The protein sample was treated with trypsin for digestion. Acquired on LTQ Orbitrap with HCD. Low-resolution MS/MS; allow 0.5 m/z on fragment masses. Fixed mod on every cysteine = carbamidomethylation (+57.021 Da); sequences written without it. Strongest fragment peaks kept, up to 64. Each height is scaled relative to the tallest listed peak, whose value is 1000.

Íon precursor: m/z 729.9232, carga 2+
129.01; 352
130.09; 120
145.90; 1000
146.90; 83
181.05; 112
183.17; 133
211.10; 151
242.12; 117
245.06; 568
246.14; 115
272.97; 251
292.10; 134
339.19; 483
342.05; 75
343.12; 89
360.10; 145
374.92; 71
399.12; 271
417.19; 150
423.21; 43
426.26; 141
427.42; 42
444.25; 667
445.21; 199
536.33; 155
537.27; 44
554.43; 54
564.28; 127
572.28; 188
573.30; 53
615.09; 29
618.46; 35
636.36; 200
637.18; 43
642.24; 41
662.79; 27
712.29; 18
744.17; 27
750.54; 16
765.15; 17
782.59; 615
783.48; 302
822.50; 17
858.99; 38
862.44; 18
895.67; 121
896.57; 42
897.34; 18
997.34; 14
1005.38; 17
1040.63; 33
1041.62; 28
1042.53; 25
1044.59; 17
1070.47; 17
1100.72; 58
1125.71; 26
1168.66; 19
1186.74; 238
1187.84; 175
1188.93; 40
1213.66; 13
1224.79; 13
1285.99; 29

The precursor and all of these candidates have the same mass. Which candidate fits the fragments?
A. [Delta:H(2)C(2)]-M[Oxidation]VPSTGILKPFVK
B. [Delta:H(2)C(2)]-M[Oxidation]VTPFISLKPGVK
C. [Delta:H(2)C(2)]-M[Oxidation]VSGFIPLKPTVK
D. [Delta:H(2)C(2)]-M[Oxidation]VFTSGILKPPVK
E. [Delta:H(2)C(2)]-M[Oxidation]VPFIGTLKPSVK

Choice C, [Delta:H(2)C(2)]-M[Oxidation]VSGFIPLKPTVK. Ion matches (b and y): 9 for A, 7 for B, 15 for C, 8 for D and 7 for E.

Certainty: 90%
Peak identities:
* 129.01 = y1-H2O
* 145.90 = a1
* 245.06 = a2
* 272.97 = b2
* 342.05 = b3-H2O
* 343.12 = y6 2+ or b3-NH3
* 360.10 = b3
* 399.12 = b4-H2O
* 417.19 = b4
* 426.26 = y4-H2O
* 427.42 = y4-H2O iso1
* 444.25 = y4
* 445.21 = y4 iso1
* 536.33 = a5
* 554.43 = y5-H2O
* 564.28 = b5
* 572.28 = y5
* 573.30 = y5 iso1
* 782.59 = y7
* 783.48 = y7 iso1
* 895.67 = y8
* 896.57 = y8 iso1
* 1186.74 = y11
* 1187.84 = y11 iso1
* 1213.66 = b11
* 1285.99 = y12